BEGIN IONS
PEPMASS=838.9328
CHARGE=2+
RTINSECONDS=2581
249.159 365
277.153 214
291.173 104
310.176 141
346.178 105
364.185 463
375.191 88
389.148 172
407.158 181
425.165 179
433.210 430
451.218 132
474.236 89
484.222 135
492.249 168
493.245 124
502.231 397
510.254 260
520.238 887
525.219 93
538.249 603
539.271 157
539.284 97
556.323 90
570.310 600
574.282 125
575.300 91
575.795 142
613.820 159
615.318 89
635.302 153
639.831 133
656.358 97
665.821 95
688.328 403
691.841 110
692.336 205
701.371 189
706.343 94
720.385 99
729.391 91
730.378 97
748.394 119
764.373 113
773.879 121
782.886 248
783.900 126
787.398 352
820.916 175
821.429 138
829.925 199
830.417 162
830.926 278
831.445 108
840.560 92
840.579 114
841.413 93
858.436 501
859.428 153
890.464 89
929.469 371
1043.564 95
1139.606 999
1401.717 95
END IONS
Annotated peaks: y2+ +YK at 310.176 | y4+ +YT at 574.282 | y5+ +N at 688.328 | y6+ +V at 787.398 | y7+ +A at 858.436 | y8+ +A at 929.469 | y10+ +PL at 1139.606 | y10++ at 570.310 | y11++ +S at 613.820 | b2+ +IY at 277.153 | b3+ +S at 364.185 | b4+ +S at 451.218 | b5+ +S at 538.249 | b6+ +P at 635.302 | b7+ +L at 748.394 | b9+ +AA at 890.464 | y7-NH3+ at 841.413 | y13-H2O++ at 691.841 | y13-NH3++ at 692.336 | y14-NH3++ at 773.879 | b3-H2O+ at 346.178 | b4-H2O+ at 433.210 | b5-H2O+ at 520.238 | b7-H2O+ at 730.378 | a2+ at 249.159 | a5+ at 510.254 | p-H2O++ at 829.925 | p-NH3++ at 830.417 | int YSSS at 425.165
Candidate: IYSSSPLAAVNYTYK (confidence 99%)
Molecular formula: C78H117N17O24; Calculated mass: 1675.8457 Da; Bonds covered: 11 of 14; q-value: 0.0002

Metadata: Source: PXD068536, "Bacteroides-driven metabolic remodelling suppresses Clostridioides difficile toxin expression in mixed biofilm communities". Taxon: Phocaeicola dorei CL02T00C15. Sample details: strain: CL02T00C15; medium: SAB+ broth. Protease used: trypsin. Which instrument? timsTOF Pro.